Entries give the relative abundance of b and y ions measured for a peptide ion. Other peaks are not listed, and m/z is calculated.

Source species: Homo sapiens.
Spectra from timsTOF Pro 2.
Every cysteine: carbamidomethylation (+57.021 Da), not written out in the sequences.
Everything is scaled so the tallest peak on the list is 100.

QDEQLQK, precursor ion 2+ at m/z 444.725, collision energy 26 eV
```
1) mass=275.171 | rel=67 | label=y2
2) mass=373.135 | rel=74 | label=b3
3) mass=388.255 | rel=57 | label=y3
4) mass=501.194 | rel=74 | label=b4
5) mass=516.314 | rel=35 | label=y4
6) mass=614.278 | rel=52 | label=b5
7) mass=645.357 | rel=100 | label=y5
8) mass=742.337 | rel=51 | label=b6
9) mass=760.384 | rel=93 | label=y6
```

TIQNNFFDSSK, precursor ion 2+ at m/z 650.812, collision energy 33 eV
```
1) mass=215.139 | rel=21 | label=b2
2) mass=234.145 | rel=36 | label=y2
3) mass=321.177 | rel=23 | label=y3
4) mass=343.198 | rel=33 | label=b3
5) mass=436.204 | rel=36 | label=y4
6) mass=457.241 | rel=26 | label=b4
7) mass=571.283 | rel=30 | label=b5
8) mass=583.272 | rel=61 | label=y5
9) mass=718.352 | rel=31 | label=b6
10) mass=730.341 | rel=61 | label=y6
11) mass=844.384 | rel=28 | label=y7
12) mass=958.427 | rel=100 | label=y8
13) mass=1086.485 | rel=85 | label=y9
14) mass=1199.569 | rel=29 | label=y10
```

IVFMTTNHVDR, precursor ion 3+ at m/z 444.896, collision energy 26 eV
```
1) mass=213.160 | rel=16 | label=b2
2) mass=290.146 | rel=20 | label=y2
3) mass=360.228 | rel=23 | label=b3
4) mass=371.186 | rel=35 | label=y6²⁺
5) mass=389.214 | rel=40 | label=y3
6) mass=421.709 | rel=57 | label=y7²⁺
7) mass=487.230 | rel=69 | label=y8²⁺
8) mass=526.273 | rel=43 | label=y4
9) mass=560.764 | rel=100 | label=y9²⁺
10) mass=610.298 | rel=40 | label=y10²⁺
11) mass=640.316 | rel=57 | label=y5
12) mass=741.364 | rel=69 | label=y6
13) mass=842.411 | rel=40 | label=y7
14) mass=973.452 | rel=30 | label=y8
15) mass=1120.520 | rel=26 | label=y9
```

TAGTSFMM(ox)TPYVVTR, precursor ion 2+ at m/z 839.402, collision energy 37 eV
```
1) mass=276.167 | rel=100 | label=y2
2) mass=418.193 | rel=38 | label=b5
3) mass=474.303 | rel=42 | label=y4
4) mass=565.262 | rel=36 | label=b6
5) mass=696.302 | rel=11 | label=b7
6) mass=734.420 | rel=28 | label=y6
7) mass=835.467 | rel=42 | label=y7
8) mass=843.338 | rel=29 | label=b8
9) mass=944.385 | rel=67 | label=b9
10) mass=982.503 | rel=60 | label=y8
11) mass=1113.543 | rel=39 | label=y9
12) mass=1303.570 | rel=26 | label=b12
```

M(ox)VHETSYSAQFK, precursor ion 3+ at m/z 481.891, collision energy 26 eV
```
1) mass=294.181 | rel=32 | label=y2
2) mass=307.634 | rel=81 | label=b5²⁺
3) mass=422.240 | rel=33 | label=y3
4) mass=432.681 | rel=41 | label=b7²⁺
5) mass=493.277 | rel=100 | label=y4
6) mass=513.213 | rel=28 | label=b4
7) mass=580.309 | rel=73 | label=y5
8) mass=614.260 | rel=17 | label=b5
9) mass=701.292 | rel=61 | label=b6
10) mass=743.372 | rel=64 | label=y6
11) mass=830.404 | rel=26 | label=y7
12) mass=864.356 | rel=32 | label=b7
13) mass=931.452 | rel=17 | label=y8
```